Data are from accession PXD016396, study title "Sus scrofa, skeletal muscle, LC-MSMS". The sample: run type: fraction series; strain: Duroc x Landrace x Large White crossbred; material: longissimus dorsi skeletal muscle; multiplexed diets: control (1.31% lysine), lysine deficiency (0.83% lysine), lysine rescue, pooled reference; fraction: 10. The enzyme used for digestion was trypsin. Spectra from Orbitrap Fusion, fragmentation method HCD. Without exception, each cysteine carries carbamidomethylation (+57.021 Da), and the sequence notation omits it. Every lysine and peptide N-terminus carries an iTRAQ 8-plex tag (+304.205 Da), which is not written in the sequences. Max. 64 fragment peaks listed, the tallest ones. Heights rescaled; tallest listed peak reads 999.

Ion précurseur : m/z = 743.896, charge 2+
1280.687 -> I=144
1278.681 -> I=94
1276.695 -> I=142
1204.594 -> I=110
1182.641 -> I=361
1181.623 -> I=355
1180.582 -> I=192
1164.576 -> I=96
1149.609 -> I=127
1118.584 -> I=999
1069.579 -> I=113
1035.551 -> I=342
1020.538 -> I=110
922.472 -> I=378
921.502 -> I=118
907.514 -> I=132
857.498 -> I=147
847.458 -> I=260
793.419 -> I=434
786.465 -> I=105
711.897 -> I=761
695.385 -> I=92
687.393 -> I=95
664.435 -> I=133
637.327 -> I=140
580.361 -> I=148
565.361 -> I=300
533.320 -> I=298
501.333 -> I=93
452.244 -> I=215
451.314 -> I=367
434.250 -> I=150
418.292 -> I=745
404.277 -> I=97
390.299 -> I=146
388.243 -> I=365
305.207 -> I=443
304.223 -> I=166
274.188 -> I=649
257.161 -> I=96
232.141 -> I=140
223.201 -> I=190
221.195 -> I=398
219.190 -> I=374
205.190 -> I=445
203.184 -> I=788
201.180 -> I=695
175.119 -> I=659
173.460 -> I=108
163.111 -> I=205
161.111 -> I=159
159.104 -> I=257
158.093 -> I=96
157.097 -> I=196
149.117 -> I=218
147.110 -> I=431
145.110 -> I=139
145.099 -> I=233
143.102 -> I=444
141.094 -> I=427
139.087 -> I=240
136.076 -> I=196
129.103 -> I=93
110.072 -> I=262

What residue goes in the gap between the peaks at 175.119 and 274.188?
Taking the difference yields 99.069, in agreement with valine (V), residue mass 99.068.

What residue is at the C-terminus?
Arginine, written R.

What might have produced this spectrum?
M[+15.9949]IEGVAYEVR, secure

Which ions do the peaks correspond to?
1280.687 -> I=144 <unknown>
1278.681 -> I=94 <unknown>
1276.695 -> I=142 <unknown>
1204.594 -> I=110 <unknown>
1182.641 -> I=361 <unknown>
1181.623 -> I=355 <unknown>
1180.582 -> I=192 <unknown>
1164.576 -> I=96 <unknown>
1149.609 -> I=127 <b(8)-CH4SO>
1118.584 -> I=999 <unknown>
1069.579 -> I=113 <unknown>
1035.551 -> I=342 <y(9)>
1020.538 -> I=110 <unknown>
922.472 -> I=378 <y(8)>
921.502 -> I=118 <b(6)>
907.514 -> I=132 <unknown>
857.498 -> I=147 <unknown>
847.458 -> I=260 <unknown>
793.419 -> I=434 <y(7)>
786.465 -> I=105 <b(5)-CH4SO>
711.897 -> I=761 <prec-CH4SO²⁺>
695.385 -> I=92 <unknown>
687.393 -> I=95 <unknown>
664.435 -> I=133 <unknown>
637.327 -> I=140 <y(5)>
580.361 -> I=148 <unknown>
565.361 -> I=300 <unknown>
533.320 -> I=298 <unknown>
501.333 -> I=93 <b(2)-CH4SO>
452.244 -> I=215 <b(1)>
451.314 -> I=367 <unknown>
434.250 -> I=150 <unknown>
418.292 -> I=745 <unknown>
404.277 -> I=97 <unknown>
390.299 -> I=146 <unknown>
388.243 -> I=365 <unknown>
305.207 -> I=443 <unknown>
304.223 -> I=166 <unknown>
274.188 -> I=649 <y(2)>
257.161 -> I=96 <y(2)-NH3>
232.141 -> I=140 <unknown>
223.201 -> I=190 <unknown>
221.195 -> I=398 <unknown>
219.190 -> I=374 <unknown>
205.190 -> I=445 <unknown>
203.184 -> I=788 <unknown>
201.180 -> I=695 <unknown>
175.119 -> I=659 <y(1)>
173.460 -> I=108 <unknown>
163.111 -> I=205 <unknown>
161.111 -> I=159 <unknown>
159.104 -> I=257 <unknown>
158.093 -> I=96 <y(1)-NH3>
157.097 -> I=196 <unknown>
149.117 -> I=218 <unknown>
147.110 -> I=431 <unknown>
145.110 -> I=139 <unknown>
145.099 -> I=233 <unknown>
143.102 -> I=444 <unknown>
141.094 -> I=427 <unknown>
139.087 -> I=240 <unknown>
136.076 -> I=196 <Y immonium>
129.103 -> I=93 <unknown>
110.072 -> I=262 <unknown>

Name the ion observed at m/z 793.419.
The peak at m/z 793.419 belongs to y(7), i.e. the last 7 residues (GVAYEVR), charge 1+.

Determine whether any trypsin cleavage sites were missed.
Zero missed sites.